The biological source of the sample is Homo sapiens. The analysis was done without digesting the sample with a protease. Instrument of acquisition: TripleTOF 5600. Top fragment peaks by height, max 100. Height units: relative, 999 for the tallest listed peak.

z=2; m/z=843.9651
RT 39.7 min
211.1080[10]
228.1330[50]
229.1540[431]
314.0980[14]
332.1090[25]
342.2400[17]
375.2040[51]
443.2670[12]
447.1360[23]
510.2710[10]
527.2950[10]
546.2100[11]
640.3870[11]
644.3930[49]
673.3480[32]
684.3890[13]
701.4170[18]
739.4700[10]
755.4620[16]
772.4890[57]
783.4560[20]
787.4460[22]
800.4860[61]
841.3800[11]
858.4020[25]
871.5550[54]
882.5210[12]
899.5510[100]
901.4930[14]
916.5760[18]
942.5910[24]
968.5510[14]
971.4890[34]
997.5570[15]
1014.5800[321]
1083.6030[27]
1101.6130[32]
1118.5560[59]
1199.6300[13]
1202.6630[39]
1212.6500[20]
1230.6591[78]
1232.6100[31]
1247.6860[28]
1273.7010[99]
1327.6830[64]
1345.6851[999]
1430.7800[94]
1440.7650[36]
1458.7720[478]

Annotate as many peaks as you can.
y2 +PL: 229.1540
y3 +L: 342.2400
y6 +SED: 673.3480
y11: 1199.6300
b2 +LN: 228.1330
b3 +F: 375.2040
b5 +IR: 644.3930
b6 +G: 701.4170
b7 +V: 800.4860
b8 +V: 899.5510
b9 +D: 1014.5800
b10 +S: 1101.6130
b11 +E: 1230.6591
b12 +D: 1345.6851
b13 +L: 1458.7720
b2-NH3: 211.1080
b6-NH3: 684.3890
b7-NH3: 783.4560
b8-NH3: 882.5210
b9-NH3: 997.5570
b10-H2O: 1083.6030
b11-H2O: 1212.6500
b12-H2O: 1327.6830
b13-H2O: 1440.7650
a7: 772.4890
a8: 871.5550
a11: 1202.6630
a13: 1430.7800
int. DSE-H2O: 314.0980
int. DSE: 332.1090
int. DSED: 447.1360

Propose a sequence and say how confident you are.
LNFIRGVVDSEDLPL, secure, 99%

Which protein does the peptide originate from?
Putative heat shock protein HSP 90-alpha A4 (HSP90AA4P, Q58FG1), residues 186 to 200; the same sequence is also encoded elsewhere (other genes: 2).

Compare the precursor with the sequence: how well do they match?
Calculated m/z: 843.9567; error: +10.0 ppm.